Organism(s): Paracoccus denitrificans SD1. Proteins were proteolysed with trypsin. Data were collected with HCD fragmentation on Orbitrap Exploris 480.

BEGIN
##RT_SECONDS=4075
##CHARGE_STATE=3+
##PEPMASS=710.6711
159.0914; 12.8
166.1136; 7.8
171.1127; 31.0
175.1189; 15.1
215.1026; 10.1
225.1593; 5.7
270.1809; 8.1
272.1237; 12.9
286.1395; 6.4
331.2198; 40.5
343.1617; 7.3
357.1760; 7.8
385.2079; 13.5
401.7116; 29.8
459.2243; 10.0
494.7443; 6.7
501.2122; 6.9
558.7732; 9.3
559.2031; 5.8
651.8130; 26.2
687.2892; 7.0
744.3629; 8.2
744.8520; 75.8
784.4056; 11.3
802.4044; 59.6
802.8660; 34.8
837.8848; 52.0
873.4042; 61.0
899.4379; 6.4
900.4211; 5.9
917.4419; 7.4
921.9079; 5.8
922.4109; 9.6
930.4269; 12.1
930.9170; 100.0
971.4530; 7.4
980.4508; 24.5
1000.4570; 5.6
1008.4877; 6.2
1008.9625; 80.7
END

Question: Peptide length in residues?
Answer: Residue count: 19.

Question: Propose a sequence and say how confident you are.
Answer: LGVDAADWWQAN(deam)GAEVDRR (secure, 99%)

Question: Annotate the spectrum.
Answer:
m/z 175.1189: y1
m/z 331.2198: y2
m/z 166.1136: y2++
m/z 401.7116: y7++
m/z 917.4419: y8
m/z 459.2243: y8++
m/z 494.7443: y9++
m/z 558.7732: y10++
m/z 651.8130: y11++
m/z 744.8520: y12++
m/z 837.8848: y14++
m/z 873.4042: y15++
m/z 930.9170: y16++
m/z 980.4508: y17++
m/z 1008.9625: y18++
m/z 171.1127: b2
m/z 270.1809: b3
m/z 385.2079: b4
m/z 784.4056: y7-H2O
m/z 899.4379: y8-H2O
m/z 900.4211: y8-NH3
m/z 971.4530: y9-NH3
m/z 921.9079: y16-H2O++
m/z 922.4109: y16-NH3++
m/z 1000.4570: y18-NH3++
m/z 215.1026: int. VD
m/z 272.1237: int. GVD
m/z 286.1395: int. VDA
m/z 343.1617: int. GVDA
m/z 357.1760: int. VDAA
m/z 501.2122: int. WQAN(deam)
m/z 159.0914: imm W

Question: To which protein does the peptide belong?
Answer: Glycine oxidase (Pden_0041, A1AY14), residues 65 to 83.